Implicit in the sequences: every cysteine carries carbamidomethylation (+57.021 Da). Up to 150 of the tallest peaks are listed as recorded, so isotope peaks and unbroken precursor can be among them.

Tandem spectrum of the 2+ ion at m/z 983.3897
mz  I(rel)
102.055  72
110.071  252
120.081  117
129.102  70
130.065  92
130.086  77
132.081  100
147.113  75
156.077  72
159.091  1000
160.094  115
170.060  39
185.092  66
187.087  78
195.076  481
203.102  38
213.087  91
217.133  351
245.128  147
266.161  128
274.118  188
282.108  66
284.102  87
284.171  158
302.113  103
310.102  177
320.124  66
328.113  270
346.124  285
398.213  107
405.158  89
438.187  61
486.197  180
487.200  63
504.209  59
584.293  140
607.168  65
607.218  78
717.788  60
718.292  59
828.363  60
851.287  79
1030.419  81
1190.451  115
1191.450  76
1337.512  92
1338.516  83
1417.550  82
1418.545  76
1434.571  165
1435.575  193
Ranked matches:
- ETDWPFCSDEDWNHK, 99%
PTMs: only the fixed ones; Monoisotopic mass: 1964.7635 Da; Intensity explained: 74%; Bond coverage: 10 of 14; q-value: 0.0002; Precursor neutral mass: 1964.765 Da; Residues whose order the peaks leave open: E1-D3, S8-D9, E10-D11
Ions assigned: 147.113 is y1, 284.171 is y2, 398.213 is y3, 584.293 is y4, 828.363 is y6, 1030.419 is y8, 1190.451 is y9, 1337.512 is y10, 1434.571 is y11, 717.788 is y11++, 346.124 is b3, 129.102 is y1-H2O, 130.086 is y1-NH3, 266.161 is y2-H2O, 1417.550 is y11-NH3, 213.087 is b2-H2O, 328.113 is b3-H2O, 102.055 is a1, 203.102 is a2, 217.133 is internal PF-CO, 245.128 is internal PF, 274.118 is internal DW-CO, 302.113 is internal DW, 405.158 is internal PFC, 438.187 is internal WNH, 607.218 is internal PFCSD, 110.071 is imm. H, 120.081 is imm. F, 159.091 is imm. W, 160.094 is imm. W M+1, 718.292 is y11++ M+1, 1191.450 is y9 M+1, 1338.516 is y10 M+1, 1418.545 is y11-NH3 M+1, 1435.575 is y11 M+1

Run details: Biological source: Rattus norvegicus. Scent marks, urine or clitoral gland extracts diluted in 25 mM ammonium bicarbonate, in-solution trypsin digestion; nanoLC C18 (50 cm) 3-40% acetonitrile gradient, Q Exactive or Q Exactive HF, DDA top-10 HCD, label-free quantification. Enzymatic digestion was performed using trypsin.